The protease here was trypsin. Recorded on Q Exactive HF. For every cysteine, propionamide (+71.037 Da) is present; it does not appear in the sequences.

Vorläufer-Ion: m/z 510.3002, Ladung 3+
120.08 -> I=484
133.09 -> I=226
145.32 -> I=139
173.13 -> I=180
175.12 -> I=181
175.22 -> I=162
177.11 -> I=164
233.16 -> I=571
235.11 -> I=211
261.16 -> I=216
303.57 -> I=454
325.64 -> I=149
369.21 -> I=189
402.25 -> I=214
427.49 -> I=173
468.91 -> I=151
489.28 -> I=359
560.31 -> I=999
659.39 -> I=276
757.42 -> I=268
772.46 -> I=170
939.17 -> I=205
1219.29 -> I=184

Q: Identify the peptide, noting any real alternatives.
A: IFPSALQLVASGAVR
Confidence: near certain

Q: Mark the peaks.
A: 560.31 y6+, 233.16 a2+, 120.08 Imm-F, 489.28 y5+, 659.39 y7+, 757.42 b7+, 261.16 b2+, 402.25 y4+, 175.12 y1+, 772.46 y8+

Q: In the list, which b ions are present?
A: b2 and b7.

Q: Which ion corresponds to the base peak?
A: The m/z 560.31 peak is y6+, meaning the last 6 residues (ASGAVR), charge 1+.